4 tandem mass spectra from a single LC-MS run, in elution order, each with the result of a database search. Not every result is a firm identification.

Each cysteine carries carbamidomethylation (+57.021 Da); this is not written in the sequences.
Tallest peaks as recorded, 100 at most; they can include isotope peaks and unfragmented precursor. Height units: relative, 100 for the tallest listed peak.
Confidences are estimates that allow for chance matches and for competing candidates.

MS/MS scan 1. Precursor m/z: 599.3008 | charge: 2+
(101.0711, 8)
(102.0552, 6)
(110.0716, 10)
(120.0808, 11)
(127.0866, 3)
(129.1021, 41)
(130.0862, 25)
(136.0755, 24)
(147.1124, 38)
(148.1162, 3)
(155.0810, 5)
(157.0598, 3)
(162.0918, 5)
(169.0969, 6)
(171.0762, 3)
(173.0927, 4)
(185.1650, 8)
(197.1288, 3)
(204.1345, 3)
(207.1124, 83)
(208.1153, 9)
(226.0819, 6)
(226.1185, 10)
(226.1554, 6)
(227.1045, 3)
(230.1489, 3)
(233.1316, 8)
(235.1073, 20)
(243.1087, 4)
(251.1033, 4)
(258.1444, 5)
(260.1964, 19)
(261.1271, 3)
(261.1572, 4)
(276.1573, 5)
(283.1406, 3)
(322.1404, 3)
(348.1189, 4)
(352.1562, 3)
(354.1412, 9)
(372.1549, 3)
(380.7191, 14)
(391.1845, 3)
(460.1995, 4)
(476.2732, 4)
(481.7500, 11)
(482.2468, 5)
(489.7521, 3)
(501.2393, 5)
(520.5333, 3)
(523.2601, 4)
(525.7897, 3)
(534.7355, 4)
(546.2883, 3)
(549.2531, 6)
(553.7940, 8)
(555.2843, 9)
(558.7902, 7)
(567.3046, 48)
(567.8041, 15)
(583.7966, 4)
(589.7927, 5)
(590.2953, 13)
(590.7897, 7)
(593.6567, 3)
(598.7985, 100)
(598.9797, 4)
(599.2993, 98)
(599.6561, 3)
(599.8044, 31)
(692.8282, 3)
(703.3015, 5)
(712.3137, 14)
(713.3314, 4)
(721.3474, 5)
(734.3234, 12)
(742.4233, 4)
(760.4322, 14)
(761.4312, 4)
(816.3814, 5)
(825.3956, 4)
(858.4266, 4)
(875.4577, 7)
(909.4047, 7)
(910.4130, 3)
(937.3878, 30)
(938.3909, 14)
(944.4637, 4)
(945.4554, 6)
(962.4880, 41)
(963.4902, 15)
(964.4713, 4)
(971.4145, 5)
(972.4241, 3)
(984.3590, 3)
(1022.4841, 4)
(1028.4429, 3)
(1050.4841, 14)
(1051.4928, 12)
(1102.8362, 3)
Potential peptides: {"SFSDQRSELK via the M+1 peak": 0.99}
Protein's organism: Homo sapiens
Peak identities: 598.7985 precursor^2; 599.2993 precursor^2 13C; 207.1124 a2; 129.1021 y1-H2O; 962.4880 y8; 147.1124 y1; 599.8044 precursor^2 13C2; 130.0862 y1-NH3; 235.1073 b2; 260.1964 y2; 963.4902 y8 13C; 380.7191 y6^2; 760.4322 y6; 1050.4841 b9; 590.2953 precursor-H2O^2 13C; 1051.4928 b9 13C; 120.0808 imm F; 481.7500 y8^2; 555.2843 y9^2; 208.1153 a2 13C; 101.0711 imm Q; 875.4577 y7; 945.4554 y8-NH3; 102.0552 imm E; 501.2393 int QRSE; 589.7927 precursor-H2O^2; 761.4312 y6 13C; 742.4233 y6-H2O; 858.4266 y7-NH3; 460.1995 b8-H2O^2; 476.2732 y4; 1022.4841 a9; 352.1562 b6-H2O^2; 148.1162 y1 13C; 322.1404 b3

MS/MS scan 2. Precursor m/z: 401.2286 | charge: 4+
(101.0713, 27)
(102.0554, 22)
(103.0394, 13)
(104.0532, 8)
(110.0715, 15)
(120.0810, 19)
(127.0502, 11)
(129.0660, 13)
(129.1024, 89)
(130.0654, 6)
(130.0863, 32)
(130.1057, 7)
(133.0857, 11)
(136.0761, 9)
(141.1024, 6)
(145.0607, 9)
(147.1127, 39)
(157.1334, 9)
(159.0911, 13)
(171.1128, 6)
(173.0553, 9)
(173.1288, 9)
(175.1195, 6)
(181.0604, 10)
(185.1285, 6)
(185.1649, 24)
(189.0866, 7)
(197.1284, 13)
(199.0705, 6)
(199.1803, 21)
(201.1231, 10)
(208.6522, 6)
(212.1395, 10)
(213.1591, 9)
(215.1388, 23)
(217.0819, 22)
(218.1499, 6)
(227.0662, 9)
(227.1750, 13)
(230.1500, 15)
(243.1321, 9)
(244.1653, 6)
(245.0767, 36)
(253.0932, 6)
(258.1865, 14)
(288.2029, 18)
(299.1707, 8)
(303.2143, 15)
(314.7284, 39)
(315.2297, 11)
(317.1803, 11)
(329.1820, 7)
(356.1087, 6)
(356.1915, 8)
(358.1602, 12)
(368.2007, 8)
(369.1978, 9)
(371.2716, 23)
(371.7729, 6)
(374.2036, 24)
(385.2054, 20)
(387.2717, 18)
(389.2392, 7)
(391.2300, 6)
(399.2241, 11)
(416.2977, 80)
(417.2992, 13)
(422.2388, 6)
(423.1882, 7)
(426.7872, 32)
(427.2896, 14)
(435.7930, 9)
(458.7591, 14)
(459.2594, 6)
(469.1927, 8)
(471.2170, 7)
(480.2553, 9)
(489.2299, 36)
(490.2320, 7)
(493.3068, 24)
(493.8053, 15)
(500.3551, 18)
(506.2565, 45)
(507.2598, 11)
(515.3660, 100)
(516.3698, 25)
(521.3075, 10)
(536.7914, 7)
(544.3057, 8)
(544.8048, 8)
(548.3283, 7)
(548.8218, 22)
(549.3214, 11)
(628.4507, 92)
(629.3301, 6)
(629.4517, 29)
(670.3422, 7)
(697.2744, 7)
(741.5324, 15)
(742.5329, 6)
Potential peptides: {"KTSGN[Deamidated]QDEILVIRK": 0.55, "KTSGNQDEILVIRK via the M+1 peak": 0.30}
The extra dalton could be deamidation or an isotope peak.
Protein's organism: Homo sapiens
Peak identities under the best match: 515.3660 y4; 628.4507 y5; 129.1024 y1-H2O; 416.2977 y3; 147.1127 y1; 314.7284 y5^2; 245.0767 int DE; 489.2299 b5; 426.7872 y7-H2O^2; 130.0863 y1-NH3; 629.4517 y5 13C; 101.0713 imm Q; 516.3698 y4 13C; 493.3068 y8^2; 374.2036 b4; 185.1649 int LV-CO; 215.1388 int EI-CO; 371.2716 y6^2; 217.0819 int DE-CO; 548.8218 y9-NH3^2; 102.0554 imm E; 199.1803 int IL-CO; 741.5324 y6; 303.2143 y2; 230.1500 b2; 493.8053 y8^2 13C; 258.1865 y4^2; 427.2896 y7-H2O^2 13C; 227.1750 int IL; 417.2992 y3 13C; 358.1602 int DEI; 127.0502 int SG-H2O; 317.1803 b3; 549.3214 y9-NH3^2 13C; 315.2297 y5^2 13C; 212.1395 b2-H2O; 213.1591 int LV; 145.0607 int SG; 435.7930 y7^2; 173.0553 int GN[Deamidated]; 243.1321 int EI; 227.0662 int DE-H2O; 299.1707 b3-H2O; 356.1915 b4-H2O; 471.2170 b5-H2O; 490.2320 b5 13C; 189.0866 int TS; 130.1057 y1-H2O 13C; 548.3283 y9-H2O^2; 208.6522 y3^2; 371.7729 y6^2 13C; 742.5329 y6 13C

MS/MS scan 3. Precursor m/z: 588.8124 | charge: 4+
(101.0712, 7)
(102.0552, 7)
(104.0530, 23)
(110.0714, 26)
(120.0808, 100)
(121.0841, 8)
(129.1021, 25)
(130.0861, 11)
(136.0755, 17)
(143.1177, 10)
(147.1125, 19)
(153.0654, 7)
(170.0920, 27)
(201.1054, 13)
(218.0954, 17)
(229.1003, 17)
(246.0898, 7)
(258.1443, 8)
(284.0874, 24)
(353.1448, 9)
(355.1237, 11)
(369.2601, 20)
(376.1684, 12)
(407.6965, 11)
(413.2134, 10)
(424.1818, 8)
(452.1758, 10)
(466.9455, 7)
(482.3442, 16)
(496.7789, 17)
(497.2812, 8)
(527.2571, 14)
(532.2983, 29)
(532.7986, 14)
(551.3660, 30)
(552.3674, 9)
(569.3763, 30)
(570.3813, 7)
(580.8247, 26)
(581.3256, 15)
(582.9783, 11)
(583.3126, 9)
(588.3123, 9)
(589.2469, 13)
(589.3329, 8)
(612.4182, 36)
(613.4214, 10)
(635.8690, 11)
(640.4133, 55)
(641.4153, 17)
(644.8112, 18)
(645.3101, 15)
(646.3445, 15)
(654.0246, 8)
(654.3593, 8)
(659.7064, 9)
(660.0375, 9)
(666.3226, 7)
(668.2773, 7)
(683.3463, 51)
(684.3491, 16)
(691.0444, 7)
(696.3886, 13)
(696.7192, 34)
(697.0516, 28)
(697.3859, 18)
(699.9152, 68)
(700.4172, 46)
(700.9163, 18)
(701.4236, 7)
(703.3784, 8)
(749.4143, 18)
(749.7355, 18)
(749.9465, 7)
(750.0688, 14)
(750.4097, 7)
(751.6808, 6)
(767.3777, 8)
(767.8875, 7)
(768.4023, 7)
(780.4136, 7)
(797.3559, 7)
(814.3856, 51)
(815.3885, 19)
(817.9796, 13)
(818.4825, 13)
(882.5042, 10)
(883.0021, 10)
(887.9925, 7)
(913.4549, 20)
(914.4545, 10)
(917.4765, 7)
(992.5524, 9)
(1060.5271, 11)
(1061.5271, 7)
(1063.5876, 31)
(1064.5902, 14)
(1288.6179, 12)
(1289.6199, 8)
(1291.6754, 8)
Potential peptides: {"NMQN[Deamidated]VEHVPLSLDRAMRLVK via the M+1 peak": 0.60, "NMQ[Deamidated]NVEHVPLSLDRAMRLVK via the M+1 peak": 0.15, "N[Deamidated]MQNVEHVPLSLDRAMRLVK via the M+1 peak": 0.05}
Peak identities under the best match: 699.9152 y12^2; 700.4172 y12^2 13C; 110.0714 imm H; 129.1021 y1-H2O; 104.0530 imm M; 147.1125 y1; 700.9163 y12^2 13C2; 218.0954 a2; 817.9796 y14^2; 818.4825 y14^2 13C; 130.0861 y1-NH3; 882.5042 y15^2; 883.0021 y15^2 13C; 102.0552 imm E; 466.9455 y12^3; 701.4236 y12^2 13C3; 101.0712 imm Q; 246.0898 b2

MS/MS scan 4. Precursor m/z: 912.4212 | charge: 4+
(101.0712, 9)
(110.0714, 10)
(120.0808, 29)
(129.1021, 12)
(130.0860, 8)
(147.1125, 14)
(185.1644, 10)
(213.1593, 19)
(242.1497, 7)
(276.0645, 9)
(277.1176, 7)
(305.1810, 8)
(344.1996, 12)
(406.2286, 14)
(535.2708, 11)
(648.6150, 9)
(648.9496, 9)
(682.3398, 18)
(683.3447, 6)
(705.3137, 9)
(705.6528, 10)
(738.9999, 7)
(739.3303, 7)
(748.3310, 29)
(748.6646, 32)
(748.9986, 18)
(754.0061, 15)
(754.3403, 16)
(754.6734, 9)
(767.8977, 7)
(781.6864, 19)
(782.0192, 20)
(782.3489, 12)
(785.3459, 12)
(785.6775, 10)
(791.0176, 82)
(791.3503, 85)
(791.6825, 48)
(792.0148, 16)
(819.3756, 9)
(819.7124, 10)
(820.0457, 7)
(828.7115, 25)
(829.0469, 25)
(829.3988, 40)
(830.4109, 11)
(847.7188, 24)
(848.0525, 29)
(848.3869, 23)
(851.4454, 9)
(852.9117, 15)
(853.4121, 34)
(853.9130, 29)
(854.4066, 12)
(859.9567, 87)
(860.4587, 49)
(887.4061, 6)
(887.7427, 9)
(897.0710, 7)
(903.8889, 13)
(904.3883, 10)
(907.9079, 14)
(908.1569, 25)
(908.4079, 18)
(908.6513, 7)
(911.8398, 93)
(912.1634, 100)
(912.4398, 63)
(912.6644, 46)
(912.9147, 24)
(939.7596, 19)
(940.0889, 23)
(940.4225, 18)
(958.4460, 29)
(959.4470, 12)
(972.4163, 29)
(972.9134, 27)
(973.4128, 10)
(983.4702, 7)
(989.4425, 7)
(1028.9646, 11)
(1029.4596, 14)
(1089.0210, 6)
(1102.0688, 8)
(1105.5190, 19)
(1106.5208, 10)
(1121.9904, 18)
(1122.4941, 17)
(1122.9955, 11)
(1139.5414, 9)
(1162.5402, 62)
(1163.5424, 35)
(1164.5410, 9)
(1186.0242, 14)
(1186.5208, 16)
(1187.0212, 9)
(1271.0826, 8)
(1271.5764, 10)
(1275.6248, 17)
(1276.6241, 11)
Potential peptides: {"CDMEDERVISTERGQHLGEQLGFEFFETSAK via the M+1 peak": 0.99}
Protein's organism: Homo sapiens
Peak identities: 912.1634 precursor^4; 791.3503 b20^3 13C; 791.0176 b20^3; 1162.5402 y10; 791.6825 b20^3 13C2; 1163.5424 y10 13C; 748.6646 b19^3 13C; 972.4163 b16^2; 748.3310 b19^3; 958.4460 y8; 120.0808 imm F; 848.0525 b22^3 13C; 972.9134 b16^2 13C; 828.7115 b21^3; 829.0469 b21^3 13C; 908.1569 precursor-NH3^4 13C; 847.7188 b22^3; 940.0889 b24^3 13C; 848.3869 b22^3 13C2; 213.1593 int VI; 1105.5190 y9; 939.7596 b24^3; 682.3398 y6; 908.4079 precursor-NH3^4 13C2; 748.9986 b19^3 13C2; 940.4225 b24^3 13C2; 1121.9904 b19^2; 1122.4941 b19^2 13C; 1275.6248 y11; 1186.5208 b20^2 13C; 792.0148 b20^3 13C3; 907.9079 precursor-NH3^4; 147.1125 y1; 406.2286 y4; 1186.0242 b20^2; 1029.4596 b17^2 13C; 903.8889 b15^2; 959.4470 y8 13C; 129.1021 y1-H2O; 1122.9955 b19^2 13C2; 1276.6241 y11 13C; 535.2708 y5; 1028.9646 b17^2; 1271.5764 b22^2 13C; 904.3883 b15^2 13C; 1106.5208 y9 13C; 973.4128 b16^2 13C2; 185.1644 int VI-CO; 110.0714 imm H; 705.6528 b18^3 13C; 101.0712 imm Q; 705.3137 b18^3; 276.0645 b2; 1187.0212 b20^2 13C2; 648.9496 b16^3 13C; 648.6150 b16^3; 1164.5410 y10 13C2; 305.1810 y3; 1271.0826 b22^2; 130.0860 y1-NH3; 908.6513 precursor-NH3^4 13C3; 242.1497 int QL; 277.1176 int FE; 683.3447 y6 13C

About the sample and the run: The biological material was derived from Homo sapiens. Sarkosyl-insoluble pellets dissolved in hexafluoroisopropanol, dried, reduced/alkylated in urea, digested with Lys-C then trypsin, desalted on C18/Poros R3 stage tips; label-free LC-MS/MS on Q Exactive Plus Orbitrap. The sample: material: brain; extract: sarkosyl-insoluble fraction; method: label-free LC-MS/MS, Q Exactive Plus. The digestion used trypsin. Which fragmentation method? HCD.